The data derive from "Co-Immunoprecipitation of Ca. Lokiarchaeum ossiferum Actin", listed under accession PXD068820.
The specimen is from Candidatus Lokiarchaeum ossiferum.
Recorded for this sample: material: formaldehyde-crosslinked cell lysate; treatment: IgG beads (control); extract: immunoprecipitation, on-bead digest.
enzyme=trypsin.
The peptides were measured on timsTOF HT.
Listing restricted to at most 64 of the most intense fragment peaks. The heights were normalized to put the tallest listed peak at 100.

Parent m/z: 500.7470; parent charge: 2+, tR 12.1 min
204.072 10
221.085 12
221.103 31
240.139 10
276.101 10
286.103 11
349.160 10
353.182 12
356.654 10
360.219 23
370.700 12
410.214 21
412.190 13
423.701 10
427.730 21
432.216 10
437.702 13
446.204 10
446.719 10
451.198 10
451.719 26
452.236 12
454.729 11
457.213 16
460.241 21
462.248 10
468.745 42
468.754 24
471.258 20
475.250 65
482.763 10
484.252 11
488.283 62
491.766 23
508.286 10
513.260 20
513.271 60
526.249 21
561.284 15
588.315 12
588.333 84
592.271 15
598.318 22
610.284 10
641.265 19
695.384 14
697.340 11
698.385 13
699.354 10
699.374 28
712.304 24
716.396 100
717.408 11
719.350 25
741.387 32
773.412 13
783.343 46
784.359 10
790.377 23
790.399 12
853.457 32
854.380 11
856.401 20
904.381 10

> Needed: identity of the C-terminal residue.
Lysine, i.e. K.

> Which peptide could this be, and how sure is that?
  M[+15.9949]HQIDAAAK (99%)

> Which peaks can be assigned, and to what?
- b2-CH4SO, 221.103
- b3-CH4SO, 349.160
- b6^2, 356.654
- y4, 360.219
- b4-CH4SO, 462.248
- p-CH4SO^2, 468.745
- y5, 475.250
- b4, 526.249
- y6, 588.333
- b5, 641.265
- y7-H2O, 698.385
- y7-NH3, 699.374
- b6, 712.304
- y7, 716.396
- b7, 783.343
- b8-CH4SO, 790.377
- y8, 853.457
- b8, 854.380

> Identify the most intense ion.
Ion y7 is the peak at m/z 716.396: the last 7 residues (QIDAAAK), charge 1+.

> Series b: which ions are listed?
b4, b5, b6, b7 and b8.

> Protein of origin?
F420-non-reducing hydrogenase iron-sulfur subunit D domain-containing protein (NEF87_004619, A0ABY6I0I7), residues 62 to 70.